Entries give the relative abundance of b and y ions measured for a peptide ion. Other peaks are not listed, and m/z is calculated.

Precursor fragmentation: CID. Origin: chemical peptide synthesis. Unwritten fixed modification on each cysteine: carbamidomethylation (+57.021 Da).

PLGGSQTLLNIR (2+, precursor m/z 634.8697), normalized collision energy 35
(211.144,90) (b2),(268.166,50) (b3),(288.203,50) (y2),(325.187,40) (b4),(402.246,220) (y3),(412.219,40) (b5),(429.264,20) (y7++),(515.330,300) (y4),
(529.801,10) (y10++),(540.278,60) (b6),(586.343,140) (y11++),(628.414,150) (y5),(729.462,280) (y6),(754.409,50) (b8),(857.520,190) (y7),(867.493,70) (b9),
(944.552,120) (y8),(981.536,40) (b10),(1001.574,140) (y9),(1058.595,999) (y10),(1094.620,50) (b11),(1171.679,70) (y11)

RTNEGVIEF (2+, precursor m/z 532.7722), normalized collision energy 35
(166.086,170) (y1),(295.129,300) (y2),(329.169,20) (b6++),(372.199,30) (b3),(385.711,200) (b7++),(408.213,310) (y3),(450.233,879) (b8++),(501.242,50) (b4),
(507.281,10) (y4),(558.263,20) (b5),(564.303,20) (y5),(657.331,639) (b6),(693.345,20) (y6),(770.416,999) (b7),(899.458,659) (b8)

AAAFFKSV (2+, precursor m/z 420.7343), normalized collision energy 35
(143.081,260) (b2),(205.118,90) (y2),(214.119,220) (b3),(240.644,20) (y4++),(333.213,230) (y3),(349.697,340) (y6++),(361.187,230) (b4),(362.195,80) (b7++),
(385.216,70) (y7++),(480.282,559) (y4),(508.255,100) (b5),(627.350,529) (y5),(636.350,100) (b6),(698.387,999) (y6),(723.382,140) (b7),(769.424,30) (y7)

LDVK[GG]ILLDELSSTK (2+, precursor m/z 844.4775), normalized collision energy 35
(328.187,40) (b3),(335.193,70) (y3),(422.225,210) (y4),(455.292,80) (b7++),(535.309,110) (y5),(570.325,270) (b4),(664.351,230) (y6),(680.888,430) (y11++),
(683.409,470) (b5),(720.901,10) (b12++),(730.422,669) (y12++),(771.425,10) (b13++),(779.378,579) (y7),(787.935,190) (y13++),(796.493,330) (b6),(892.462,609) (y8),
(909.577,300) (b7),(1005.546,999) (y9),(1024.604,120) (b8),(1118.630,759) (y10),(1153.646,60) (b9),(1266.730,170) (b10),(1353.762,90) (b11),(1360.768,80) (y11),
(1440.794,20) (b12),(1541.842,20) (b13)

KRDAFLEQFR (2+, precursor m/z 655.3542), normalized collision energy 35
(285.203,197) (b2),(322.187,70) (y2),(366.214,56) (b6++),(400.230,281) (b3),(430.735,28) (b7++),(450.246,647) (y3),(471.267,56) (b4),(494.764,56) (b8++),
(513.256,14) (y8++),(568.298,42) (b9++),(579.289,141) (y4),(591.307,788) (y9++),(618.336,98) (b5),(692.373,183) (y5),(731.420,155) (b6),(839.441,239) (y6),
(860.462,732) (b7),(910.478,929) (y7),(988.521,183) (b8),(1025.505,999) (y8),(1135.589,253) (b9),(1181.606,42) (y9)

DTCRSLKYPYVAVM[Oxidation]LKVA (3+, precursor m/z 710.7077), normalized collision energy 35
(317.218,32) (y3),(423.760,48) (y8++),(430.302,48) (y4),(431.216,95) (b7++),(505.291,79) (y9++),(512.748,476) (b8++),(533.214,63) (b4),(553.818,222) (y10++),
(561.274,143) (b9++),(577.338,111) (y5),(620.246,79) (b5),(635.349,174) (y11++),(642.806,222) (b10++),(676.406,174) (y6),(692.340,428) (b11++),(699.397,95) (y12++),
(727.858,190) (b12++),(733.330,333) (b6),(747.443,206) (y7),(755.939,63) (y13++),(777.393,190) (b13++),(799.455,32) (y14++),(846.512,222) (y8),(850.910,428) (b14++),
(861.425,476) (b7),(877.505,32) (y15++),(907.452,872) (b15++),(957.521,32) (y16++),(971.500,999) (b16++),(1008.044,63) (y17++),(1009.575,95) (y9),(1021.034,79) (b17++),
(1024.488,444) (b8),(1106.628,286) (y10),(1269.691,32) (y11)

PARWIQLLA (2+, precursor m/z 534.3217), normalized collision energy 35
(203.139,40) (y2),(316.223,20) (y3),(325.198,30) (b3),(376.714,190) (b6++),(433.256,999) (b7++),(444.282,50) (y4),(485.795,10) (y8++),(489.798,559) (b8++),
(511.278,50) (b4),(624.362,90) (b5),(752.420,140) (b6),(865.504,260) (b7)

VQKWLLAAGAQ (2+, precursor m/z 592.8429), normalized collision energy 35
(218.114,90) (y2),(228.134,140) (b2),(275.135,250) (y3),(328.200,40) (b5++),(346.172,330) (y4),(356.229,100) (b3),(384.742,10) (b6++),(417.209,579) (y5),
(455.779,40) (b8++),(479.279,30) (y9++),(484.290,70) (b9++),(519.808,110) (b10++),(530.293,629) (y6),(542.309,220) (b4),(543.309,190) (y10++),(643.377,110) (y7),
(655.393,549) (b5),(768.477,999) (b6),(829.457,260) (y8),(839.514,669) (b7),(910.551,869) (b8),(957.552,529) (y9),(967.572,80) (b9),(1038.609,450) (b10)